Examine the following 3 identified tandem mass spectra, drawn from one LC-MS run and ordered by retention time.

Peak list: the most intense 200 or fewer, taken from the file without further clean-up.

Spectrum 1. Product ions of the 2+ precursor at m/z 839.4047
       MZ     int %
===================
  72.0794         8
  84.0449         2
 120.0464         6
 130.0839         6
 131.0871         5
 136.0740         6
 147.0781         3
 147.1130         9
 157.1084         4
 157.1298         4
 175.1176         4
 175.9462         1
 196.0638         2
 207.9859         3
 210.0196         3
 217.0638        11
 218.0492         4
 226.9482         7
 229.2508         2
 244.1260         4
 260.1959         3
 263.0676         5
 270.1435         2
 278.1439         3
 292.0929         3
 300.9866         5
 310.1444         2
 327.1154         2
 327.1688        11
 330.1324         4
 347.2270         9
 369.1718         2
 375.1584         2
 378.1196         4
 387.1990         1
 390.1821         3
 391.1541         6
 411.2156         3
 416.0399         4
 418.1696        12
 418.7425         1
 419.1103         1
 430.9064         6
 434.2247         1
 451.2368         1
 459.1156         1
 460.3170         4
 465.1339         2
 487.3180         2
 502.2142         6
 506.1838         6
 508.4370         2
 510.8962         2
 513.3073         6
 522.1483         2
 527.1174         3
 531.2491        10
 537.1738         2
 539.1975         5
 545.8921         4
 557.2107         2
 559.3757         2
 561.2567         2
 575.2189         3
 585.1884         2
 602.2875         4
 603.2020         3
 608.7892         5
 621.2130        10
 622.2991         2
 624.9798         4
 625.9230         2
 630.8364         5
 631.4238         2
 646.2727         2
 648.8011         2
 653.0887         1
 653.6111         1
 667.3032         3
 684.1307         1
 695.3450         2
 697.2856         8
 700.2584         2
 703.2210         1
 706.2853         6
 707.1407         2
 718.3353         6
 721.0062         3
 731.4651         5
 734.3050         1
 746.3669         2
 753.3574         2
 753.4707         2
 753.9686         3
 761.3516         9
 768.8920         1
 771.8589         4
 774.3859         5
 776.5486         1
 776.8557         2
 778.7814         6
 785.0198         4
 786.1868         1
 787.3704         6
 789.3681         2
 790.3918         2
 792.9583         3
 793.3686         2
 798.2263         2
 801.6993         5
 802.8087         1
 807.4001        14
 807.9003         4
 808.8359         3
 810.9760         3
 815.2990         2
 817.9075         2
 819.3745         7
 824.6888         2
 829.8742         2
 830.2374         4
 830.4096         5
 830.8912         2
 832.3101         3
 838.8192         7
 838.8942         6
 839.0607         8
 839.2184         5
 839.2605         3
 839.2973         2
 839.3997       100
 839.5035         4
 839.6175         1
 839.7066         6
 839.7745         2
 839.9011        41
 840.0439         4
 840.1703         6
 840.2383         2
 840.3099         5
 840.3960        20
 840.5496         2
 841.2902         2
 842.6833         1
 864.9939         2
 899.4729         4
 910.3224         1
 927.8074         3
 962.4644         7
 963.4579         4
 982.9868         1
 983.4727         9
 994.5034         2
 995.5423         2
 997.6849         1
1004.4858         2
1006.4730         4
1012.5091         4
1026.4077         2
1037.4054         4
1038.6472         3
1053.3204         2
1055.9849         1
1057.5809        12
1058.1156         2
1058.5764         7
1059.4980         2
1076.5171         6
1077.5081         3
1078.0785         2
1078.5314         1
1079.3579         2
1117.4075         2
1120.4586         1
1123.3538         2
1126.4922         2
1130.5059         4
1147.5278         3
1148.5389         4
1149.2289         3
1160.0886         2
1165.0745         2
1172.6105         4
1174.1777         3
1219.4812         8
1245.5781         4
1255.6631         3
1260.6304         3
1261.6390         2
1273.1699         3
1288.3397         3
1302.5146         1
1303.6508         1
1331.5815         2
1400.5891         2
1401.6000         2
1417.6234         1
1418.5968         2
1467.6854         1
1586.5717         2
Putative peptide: VGSM[Oxidation]DDPNDTAVLSIK
How sure: firm
Mass error: +1.3 ppm
Intensity explained: 28%
Backbone bonds with an ion: 11 of 15
Organism: Haloferax mediterranei
Peak assignments: 839.3997 [p^2]; 807.4001 [p-CH4SO^2]; 1057.5809 [y10]; 621.2130 [b6]; 347.2270 [y3]; 147.1130 [y1]; 761.3516 [y14^2]; 72.0794 [imm V]; 1058.5764 [y10 iso1]; 130.0839 [y1-NH3]; 506.1838 [b5]; 731.4651 [y7]; 807.9003 [p-CH4SO^2 iso1]; 460.3170 [y4]; 244.1260 [b3]; 1172.6105 [y11]; 260.1959 [y2]; 832.3101 [b8]; 603.2020 [b6-H2O]; 292.0929 [GSM[Oxidation] internal]; 559.3757 [y5]; 1418.5968 [b14]; 830.8912 [p-NH3^2]; 1331.5815 [b13]; 700.2584 [b7-H2O]; 1400.5891 [b14-H2O]; 1401.6000 [b14-H2O iso1]; 1417.6234 [y13-NH3]; 1467.6854 [b15-CH4SO]

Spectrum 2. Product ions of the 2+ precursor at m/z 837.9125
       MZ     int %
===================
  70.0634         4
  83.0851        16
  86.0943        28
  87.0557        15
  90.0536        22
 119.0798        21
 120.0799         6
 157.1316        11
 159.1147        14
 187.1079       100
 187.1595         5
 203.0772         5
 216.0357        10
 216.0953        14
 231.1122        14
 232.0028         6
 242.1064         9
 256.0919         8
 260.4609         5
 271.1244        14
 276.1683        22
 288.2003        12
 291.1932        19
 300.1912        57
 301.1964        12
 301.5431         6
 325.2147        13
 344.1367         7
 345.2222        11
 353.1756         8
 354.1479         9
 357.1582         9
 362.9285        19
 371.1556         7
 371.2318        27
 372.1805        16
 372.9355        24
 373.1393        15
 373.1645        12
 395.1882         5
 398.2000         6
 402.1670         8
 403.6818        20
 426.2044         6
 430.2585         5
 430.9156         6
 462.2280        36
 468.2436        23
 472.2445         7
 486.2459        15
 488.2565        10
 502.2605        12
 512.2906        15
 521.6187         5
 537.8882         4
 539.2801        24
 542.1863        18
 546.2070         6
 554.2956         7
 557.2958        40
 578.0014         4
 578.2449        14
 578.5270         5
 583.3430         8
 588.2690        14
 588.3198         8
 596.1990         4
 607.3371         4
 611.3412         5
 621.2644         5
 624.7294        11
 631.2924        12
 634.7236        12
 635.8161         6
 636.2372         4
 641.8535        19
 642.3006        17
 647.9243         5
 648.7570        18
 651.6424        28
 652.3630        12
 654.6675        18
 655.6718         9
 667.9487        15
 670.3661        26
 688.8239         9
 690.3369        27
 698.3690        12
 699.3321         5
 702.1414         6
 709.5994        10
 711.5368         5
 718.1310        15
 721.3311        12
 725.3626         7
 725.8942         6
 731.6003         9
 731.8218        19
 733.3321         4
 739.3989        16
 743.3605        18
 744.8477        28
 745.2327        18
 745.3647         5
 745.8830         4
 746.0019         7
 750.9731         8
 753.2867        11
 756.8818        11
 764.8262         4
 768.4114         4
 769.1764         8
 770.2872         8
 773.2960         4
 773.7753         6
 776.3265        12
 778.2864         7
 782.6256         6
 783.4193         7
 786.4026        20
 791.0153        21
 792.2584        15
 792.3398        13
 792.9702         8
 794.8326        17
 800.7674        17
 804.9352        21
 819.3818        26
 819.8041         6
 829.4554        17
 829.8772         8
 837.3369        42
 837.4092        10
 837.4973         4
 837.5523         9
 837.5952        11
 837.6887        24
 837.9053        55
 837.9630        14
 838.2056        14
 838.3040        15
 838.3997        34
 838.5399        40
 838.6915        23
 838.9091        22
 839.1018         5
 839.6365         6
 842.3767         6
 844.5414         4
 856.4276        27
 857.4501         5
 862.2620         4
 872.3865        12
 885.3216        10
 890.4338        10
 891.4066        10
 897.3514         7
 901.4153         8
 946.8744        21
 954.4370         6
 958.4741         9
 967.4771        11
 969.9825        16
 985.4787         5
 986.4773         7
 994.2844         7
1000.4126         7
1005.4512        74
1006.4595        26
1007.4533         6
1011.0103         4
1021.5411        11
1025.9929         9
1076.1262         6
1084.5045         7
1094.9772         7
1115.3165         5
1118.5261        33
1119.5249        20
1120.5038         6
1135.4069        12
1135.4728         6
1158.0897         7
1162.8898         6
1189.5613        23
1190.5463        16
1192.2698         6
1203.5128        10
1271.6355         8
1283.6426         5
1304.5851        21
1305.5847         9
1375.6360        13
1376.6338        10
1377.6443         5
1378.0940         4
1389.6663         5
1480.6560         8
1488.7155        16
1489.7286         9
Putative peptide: SVLADAIDAELDGETR
How sure: firm
Mass error: -0.2 ppm
Intensity explained: 33%
Backbone bonds with an ion: 11 of 15
Organism: Haloferax mediterranei
Peak assignments: 187.1079 [b2]; 1005.4512 [y9]; 300.1912 [b3]; 837.9053 [p^2]; 557.2958 [b6]; 462.2280 [y4]; 1118.5261 [y10]; 86.0943 [imm L/I]; 744.8477 [y14^2]; 690.3369 [y6]; 371.2318 [b4]; 856.4276 [b9]; 819.3818 [y7]; 1006.4595 [y9 iso1]; 670.3661 [b7]; 539.2801 [b6-H2O]; 1189.5613 [y11]; 468.2436 [b5-H2O]; 276.1683 [y2]; 1304.5851 [y12]; 1119.5249 [y10 iso1]; 1488.7155 [y14]; 486.2459 [b5]; 159.1147 [a2]; 1375.6360 [y13]; 652.3630 [b7-H2O]; 301.1964 [b3 iso1]; 967.4771 [b10-H2O]; 890.4338 [y8]; 1376.6338 [y13 iso1]; 1489.7286 [y14 iso1]; 1305.5847 [y12 iso1]; 985.4787 [b10]; 1377.6443 [y13 iso2]

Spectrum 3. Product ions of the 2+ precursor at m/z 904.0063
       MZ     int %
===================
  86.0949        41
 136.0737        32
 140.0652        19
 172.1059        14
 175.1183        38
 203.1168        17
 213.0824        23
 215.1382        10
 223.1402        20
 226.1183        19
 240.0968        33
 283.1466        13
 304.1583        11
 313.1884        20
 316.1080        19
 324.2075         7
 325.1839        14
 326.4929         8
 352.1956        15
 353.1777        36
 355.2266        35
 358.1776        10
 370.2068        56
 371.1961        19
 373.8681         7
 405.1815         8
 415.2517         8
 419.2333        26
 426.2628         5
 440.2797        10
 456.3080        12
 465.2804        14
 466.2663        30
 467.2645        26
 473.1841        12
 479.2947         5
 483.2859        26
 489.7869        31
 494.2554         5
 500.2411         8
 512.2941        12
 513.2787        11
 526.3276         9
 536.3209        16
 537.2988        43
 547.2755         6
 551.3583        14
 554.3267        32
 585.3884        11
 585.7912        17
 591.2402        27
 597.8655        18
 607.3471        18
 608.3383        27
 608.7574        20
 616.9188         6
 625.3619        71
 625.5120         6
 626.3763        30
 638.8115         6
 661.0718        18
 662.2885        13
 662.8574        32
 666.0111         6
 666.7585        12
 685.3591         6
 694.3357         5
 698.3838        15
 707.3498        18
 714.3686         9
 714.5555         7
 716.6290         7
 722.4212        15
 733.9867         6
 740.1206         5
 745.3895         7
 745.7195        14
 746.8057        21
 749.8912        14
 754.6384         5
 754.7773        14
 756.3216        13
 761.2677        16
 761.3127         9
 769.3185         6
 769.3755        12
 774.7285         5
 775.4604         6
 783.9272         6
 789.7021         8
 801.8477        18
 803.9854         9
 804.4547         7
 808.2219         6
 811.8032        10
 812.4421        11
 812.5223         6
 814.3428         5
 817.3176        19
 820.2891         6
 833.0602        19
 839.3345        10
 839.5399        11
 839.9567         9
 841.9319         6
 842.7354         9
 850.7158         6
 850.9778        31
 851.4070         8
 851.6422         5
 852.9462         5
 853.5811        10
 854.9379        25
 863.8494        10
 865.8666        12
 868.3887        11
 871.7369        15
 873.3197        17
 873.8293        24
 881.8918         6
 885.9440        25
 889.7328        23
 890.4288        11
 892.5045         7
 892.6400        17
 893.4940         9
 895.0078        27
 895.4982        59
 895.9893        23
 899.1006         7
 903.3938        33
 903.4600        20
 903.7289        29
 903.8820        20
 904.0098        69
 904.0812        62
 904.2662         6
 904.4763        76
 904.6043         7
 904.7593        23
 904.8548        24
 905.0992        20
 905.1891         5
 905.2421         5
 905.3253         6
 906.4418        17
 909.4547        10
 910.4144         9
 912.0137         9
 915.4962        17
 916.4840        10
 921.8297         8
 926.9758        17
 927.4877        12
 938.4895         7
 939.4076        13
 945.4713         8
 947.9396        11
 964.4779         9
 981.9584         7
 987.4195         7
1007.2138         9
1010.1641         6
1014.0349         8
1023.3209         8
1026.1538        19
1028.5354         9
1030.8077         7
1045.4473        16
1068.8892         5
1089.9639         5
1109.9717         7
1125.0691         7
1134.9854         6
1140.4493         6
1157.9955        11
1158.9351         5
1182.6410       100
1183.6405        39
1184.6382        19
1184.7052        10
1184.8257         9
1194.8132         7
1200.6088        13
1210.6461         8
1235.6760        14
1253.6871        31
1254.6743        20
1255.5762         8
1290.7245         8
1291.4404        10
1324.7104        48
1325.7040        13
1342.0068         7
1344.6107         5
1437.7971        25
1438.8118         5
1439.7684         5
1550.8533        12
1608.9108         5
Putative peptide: QAGLIAAPGLVALDNVER
How sure: good
Mass error: -1.1 ppm
Intensity explained: 33%
Backbone bonds with an ion: 13 of 17
Organism: Haloferax mediterranei
Peak assignments: 1182.6410 [y11]; 625.3619 [b7]; 895.4982 [p-NH3^2]; 370.2068 [b4]; 1324.7104 [y13]; 537.2988 [b6-NH3]; 86.0949 [imm L/I]; 1183.6405 [y11 iso1]; 175.1183 [y1]; 353.1777 [b4-NH3]; 240.0968 [b3-NH3]; 662.8574 [y13^2]; 554.3267 [b6]; 1253.6871 [y12]; 466.2663 [b5-NH3]; 608.3383 [b7-NH3]; 895.0078 [p-H2O^2]; 483.2859 [b5]; 1437.7971 [y14]; 1184.6382 [y11 iso2]; 226.1183 [APG internal]; 607.3471 [b7-H2O]; 915.4962 [y8]; 536.3209 [b6-H2O]; 352.1956 [b4-H2O]; 722.4212 [b8]; 172.1059 [a2]; 465.2804 [b5-H2O]; 1235.6760 [y12-H2O]; 1325.7040 [y13 iso1]; 1550.8533 [y15]; 304.1583 [y2]; 526.3276 [a6]; 839.9567 [y17^2]; 500.2411 [y4-NH3]; 1290.7245 [b14]; 745.3895 [y6]; 892.5045 [b10]; 804.4547 [y16^2]; 1438.8118 [y14 iso1]

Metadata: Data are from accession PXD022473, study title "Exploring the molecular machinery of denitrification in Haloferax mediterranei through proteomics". The analysed material came from Haloferax mediterranei ATCC 33500. Conditions of this sample: strain: R-4 (ATCC 33500); material: membrane fraction (detergent micelles); genotype: wild type; treatment: anaerobic with 50 mM nitrate (denitrifying); time: 6 days anaerobic incubation; medium: 20% salt water with 0.5% yeast extract; extract: Triton X-100 solubilised membrane proteins; method: reversed-phase peptide LC, positive ESI QTOF, Auto MS/MS. Proteolysis was carried out with trypsin. These are CID spectra.